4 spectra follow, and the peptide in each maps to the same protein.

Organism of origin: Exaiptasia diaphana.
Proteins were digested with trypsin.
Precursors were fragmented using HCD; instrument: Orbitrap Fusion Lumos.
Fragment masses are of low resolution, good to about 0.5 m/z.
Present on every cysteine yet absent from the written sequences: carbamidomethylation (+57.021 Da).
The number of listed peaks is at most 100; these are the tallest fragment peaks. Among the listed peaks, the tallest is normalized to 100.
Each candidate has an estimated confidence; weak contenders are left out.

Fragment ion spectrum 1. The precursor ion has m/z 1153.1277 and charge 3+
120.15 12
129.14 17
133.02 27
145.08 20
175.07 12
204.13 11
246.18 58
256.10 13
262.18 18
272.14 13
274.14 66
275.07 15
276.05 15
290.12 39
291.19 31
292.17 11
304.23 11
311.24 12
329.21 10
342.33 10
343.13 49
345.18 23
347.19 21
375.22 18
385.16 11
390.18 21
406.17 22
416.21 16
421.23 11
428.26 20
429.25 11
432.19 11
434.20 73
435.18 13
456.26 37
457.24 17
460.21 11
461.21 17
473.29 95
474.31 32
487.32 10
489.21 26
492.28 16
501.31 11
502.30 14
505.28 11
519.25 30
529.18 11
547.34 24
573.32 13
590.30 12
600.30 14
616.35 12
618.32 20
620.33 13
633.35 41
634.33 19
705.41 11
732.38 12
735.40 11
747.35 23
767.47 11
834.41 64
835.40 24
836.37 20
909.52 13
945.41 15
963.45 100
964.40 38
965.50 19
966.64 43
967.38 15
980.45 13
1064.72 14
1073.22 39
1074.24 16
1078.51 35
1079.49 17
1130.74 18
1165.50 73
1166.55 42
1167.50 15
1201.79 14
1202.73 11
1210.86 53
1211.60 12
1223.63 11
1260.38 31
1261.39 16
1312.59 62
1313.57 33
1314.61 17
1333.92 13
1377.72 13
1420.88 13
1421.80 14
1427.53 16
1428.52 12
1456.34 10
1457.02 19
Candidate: SGECIASSFVCDNVKDCTDFSDESNCPNSR
Probability correct: 99%
Runners-up: none close
Annotation: imm(F) (120.15), b2 (145.08), y1 (175.07), a3 (246.18), b3-18 (256.10), y2 (262.18), b3 (274.14), a4 (406.17), b4-18 (416.21), b4 (434.20), b4+i (435.18), y4-17 (456.26), y4 (473.29), y4+i (474.31), a5 (519.25), b5 (547.34), a6 (590.30), b6-18 (600.30), y5-17 (616.35), b6 (618.32), y5 (633.35), y5+i (634.33), b7 (705.41), y6 (747.35), y7 (834.41), y7+i (835.40), y8-18 (945.41), y8 (963.45), y8+i (964.40), y16^2 (966.64), y18^2 (1073.22), y9 (1078.51), y9+i (1079.49), y19^2 (1130.74), y10 (1165.50), y10+i (1166.55), y20^2 (1210.86), y21^2 (1260.38), y11 (1312.59), y22^2 (1333.92), y24^2 (1420.88), y12 or b13 (1427.53), y25^2 (1456.34)

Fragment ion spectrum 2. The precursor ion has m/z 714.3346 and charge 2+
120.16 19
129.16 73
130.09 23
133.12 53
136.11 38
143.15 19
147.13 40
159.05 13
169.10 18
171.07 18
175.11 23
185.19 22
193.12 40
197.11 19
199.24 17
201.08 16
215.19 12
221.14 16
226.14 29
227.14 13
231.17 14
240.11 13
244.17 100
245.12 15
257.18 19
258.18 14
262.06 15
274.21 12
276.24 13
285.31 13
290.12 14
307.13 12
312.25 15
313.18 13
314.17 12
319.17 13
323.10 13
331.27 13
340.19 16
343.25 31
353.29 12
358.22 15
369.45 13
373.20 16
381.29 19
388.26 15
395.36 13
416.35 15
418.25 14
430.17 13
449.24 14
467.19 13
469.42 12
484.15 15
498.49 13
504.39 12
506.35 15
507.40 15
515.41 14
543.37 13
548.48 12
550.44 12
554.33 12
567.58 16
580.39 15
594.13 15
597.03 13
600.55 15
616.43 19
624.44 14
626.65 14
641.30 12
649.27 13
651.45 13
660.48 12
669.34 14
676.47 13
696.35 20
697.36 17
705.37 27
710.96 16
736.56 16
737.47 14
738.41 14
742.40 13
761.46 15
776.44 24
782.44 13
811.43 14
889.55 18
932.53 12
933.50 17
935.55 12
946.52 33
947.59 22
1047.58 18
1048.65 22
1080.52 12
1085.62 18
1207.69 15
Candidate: GYCTGLCSSVVPK
Probability correct: 99%
Runners-up: none close
Annotation: y1-18 (129.16), imm(Y) (136.11), y1 (147.13), a2 (193.12), b2 (221.14), y2-18 (226.14), y2 (244.17), y3 (343.25), b3 (381.29), y6 (616.43), prec-18^2 (705.37), y7 (776.44), y8 (889.55), y9 (946.52), y9+i (947.59), y10 (1047.58), y11 (1207.69)

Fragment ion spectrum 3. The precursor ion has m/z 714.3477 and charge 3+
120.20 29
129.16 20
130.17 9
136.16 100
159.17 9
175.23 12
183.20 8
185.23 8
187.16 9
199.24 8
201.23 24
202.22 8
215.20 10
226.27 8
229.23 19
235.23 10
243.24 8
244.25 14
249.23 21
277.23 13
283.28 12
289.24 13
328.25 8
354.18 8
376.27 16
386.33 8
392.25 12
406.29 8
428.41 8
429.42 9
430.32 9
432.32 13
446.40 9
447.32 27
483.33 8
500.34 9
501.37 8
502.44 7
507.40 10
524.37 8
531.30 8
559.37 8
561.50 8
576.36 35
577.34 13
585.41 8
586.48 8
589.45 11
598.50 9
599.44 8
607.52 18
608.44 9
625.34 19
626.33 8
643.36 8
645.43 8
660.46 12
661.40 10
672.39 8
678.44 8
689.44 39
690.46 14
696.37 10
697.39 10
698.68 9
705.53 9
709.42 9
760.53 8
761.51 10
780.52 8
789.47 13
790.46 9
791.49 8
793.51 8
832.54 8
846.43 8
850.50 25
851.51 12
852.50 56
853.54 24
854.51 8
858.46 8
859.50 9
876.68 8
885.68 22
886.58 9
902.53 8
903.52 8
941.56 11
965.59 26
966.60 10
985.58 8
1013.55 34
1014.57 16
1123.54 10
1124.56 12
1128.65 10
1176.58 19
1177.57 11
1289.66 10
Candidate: DHTLGTPAGYYLYLEASGGR
Probability correct: 99%
Runners-up: none close
Annotation: imm(Y) (136.16), y1 (175.23), y2-17 (215.20), y3 (289.24), b3 (354.18), y4 (376.27), y5-17 (430.32), y5 (447.32), y9^2 (483.33), b10^2 (507.40), b5 (524.37), y6-17 (559.37), y6 (576.36), y6+i (577.34), b6 (625.34), b6+i (626.33), b12^2 (645.43), y7-17 (672.39), y7 (689.44), y7+i (690.46), b8 (793.51), b9-18 (832.54), b9 (850.50), b9+i (851.51), y8 (852.50), y8+i (853.54), y9 (965.59), y9+i (966.60), b10 or y19^2 (1013.55), y10 (1128.65), b11 (1176.58), b11+i (1177.57), b12 (1289.66)

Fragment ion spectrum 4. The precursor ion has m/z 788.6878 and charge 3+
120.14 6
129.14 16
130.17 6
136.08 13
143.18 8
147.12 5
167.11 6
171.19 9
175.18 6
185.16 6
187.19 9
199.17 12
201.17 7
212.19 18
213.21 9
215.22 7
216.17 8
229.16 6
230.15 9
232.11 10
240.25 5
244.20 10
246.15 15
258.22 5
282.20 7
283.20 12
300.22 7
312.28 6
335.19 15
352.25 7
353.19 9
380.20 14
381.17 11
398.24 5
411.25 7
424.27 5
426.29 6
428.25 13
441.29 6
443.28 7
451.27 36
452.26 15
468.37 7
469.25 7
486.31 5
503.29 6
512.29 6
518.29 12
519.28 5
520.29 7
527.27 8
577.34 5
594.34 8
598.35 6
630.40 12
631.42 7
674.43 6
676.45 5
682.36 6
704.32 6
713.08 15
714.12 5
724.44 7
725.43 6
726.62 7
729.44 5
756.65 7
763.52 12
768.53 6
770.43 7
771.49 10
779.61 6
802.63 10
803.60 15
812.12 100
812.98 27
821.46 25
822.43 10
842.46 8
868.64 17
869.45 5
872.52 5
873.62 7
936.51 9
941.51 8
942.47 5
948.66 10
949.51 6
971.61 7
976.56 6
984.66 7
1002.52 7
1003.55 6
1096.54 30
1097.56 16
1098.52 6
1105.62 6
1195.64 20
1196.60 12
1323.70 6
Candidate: EGPNACIPTTQVCDFRPNCK
Probability correct: 99%
Runners-up: none close
Annotation: imm(F) (120.14), y1-18 (129.14), y1 (147.12), b2 (187.19), b4-18 (380.20), b4 (398.24), b5-18 (451.27), b5 (469.25), y4 (518.29), y4+i (519.28), y5 (674.43), y11^2 (713.08), b7-18 (724.44), y12^2 or b14-18^2 (763.52), y13^2 (812.12), y6 (821.46), y14^2 (868.64), y7 (936.51), y15^2 (948.66), y8 (1096.54), y8+i (1097.56), y9 (1195.64), y9+i (1196.60), y10 (1323.70)

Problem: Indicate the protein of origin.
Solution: MAM and LDL-receptor class A domain-containing protein 1-like (A0A913XHN7).